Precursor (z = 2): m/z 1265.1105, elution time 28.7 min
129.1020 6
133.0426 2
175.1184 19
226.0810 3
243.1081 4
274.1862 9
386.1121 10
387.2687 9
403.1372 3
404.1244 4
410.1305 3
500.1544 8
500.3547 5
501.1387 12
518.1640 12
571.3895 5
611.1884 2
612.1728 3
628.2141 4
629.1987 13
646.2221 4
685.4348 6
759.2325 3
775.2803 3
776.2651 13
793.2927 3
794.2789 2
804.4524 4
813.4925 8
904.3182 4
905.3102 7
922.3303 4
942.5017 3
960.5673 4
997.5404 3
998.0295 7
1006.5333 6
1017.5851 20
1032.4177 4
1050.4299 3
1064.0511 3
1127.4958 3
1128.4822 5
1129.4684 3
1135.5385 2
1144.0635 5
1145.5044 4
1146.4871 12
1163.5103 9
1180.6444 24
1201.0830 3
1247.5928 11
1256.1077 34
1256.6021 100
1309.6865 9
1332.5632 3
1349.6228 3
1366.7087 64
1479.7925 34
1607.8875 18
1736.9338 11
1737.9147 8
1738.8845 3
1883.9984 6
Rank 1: QNC(cam)DQFEKLGEYGFQNALIVR [near certain]
Theoretical neutral mass: 2528.2118 Da | Error: -2.1 ppm | Share of listed intensity explained: 89% | Cleavages seen: 20 of 20 | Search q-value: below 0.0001 | Protein match: Albumin (ALB, P02769) | Residues: 413-433 | Species: Bos taurus | Neutral mass: 2528.206 Da | Stretches of unproven order: none
Peak annotations: y1 +R = 175.1184 | y2 +V = 274.1862 | y3 +I = 387.2687 | y4 +L = 500.3547 | y5 +A = 571.3895 | y6 +N = 685.4348 | y7 +Q = 813.4925 | y8 +F = 960.5673 | y9 +G = 1017.5851 | y10 +Y = 1180.6444 | y11 +E = 1309.6865 | y12 +G = 1366.7087 | y13 +L = 1479.7925 | y14 +K = 1607.8875 | y14^2 = 804.4524 | y15 +E = 1736.9338 | y16 +F = 1883.9984 | y16^2 = 942.5017 | y17^2 +Q = 1006.5333 | y18^2 +D = 1064.0511 | y19^2 +C(cam) = 1144.0635 | y20^2 +N = 1201.0830 | b2 +QN = 243.1081 | b3 +C(cam) = 403.1372 | b4 +D = 518.1640 | b5 +Q = 646.2221 | b6 +F = 793.2927 | b7 +E = 922.3303 | b8 +K = 1050.4299 | b9 +L = 1163.5103 | y19-NH3^2 = 1135.5385 | b2-NH3 = 226.0810 | b3-NH3 = 386.1121 | b4-H2O = 500.1544 | b4-NH3 = 501.1387 | b5-H2O = 628.2141 | b5-NH3 = 629.1987 | b6-H2O = 775.2803 | b6-NH3 = 776.2651 | b7-H2O = 904.3182 | b7-NH3 = 905.3102 | b8-H2O = 1032.4177 | b9-H2O = 1145.5044 | b9-NH3 = 1146.4871 | parent-H2O^2 = 1256.1077 | parent-NH3^2 = 1256.6021 | internal C(cam)DQ = 404.1244 | immonium C(cam) = 133.0426

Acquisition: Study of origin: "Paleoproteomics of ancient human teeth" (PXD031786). Derived from Homo sapiens. Recorded for this sample: material: ancient tooth. The enzyme used for digestion was trypsin. Acquired on Orbitrap Exploris 480.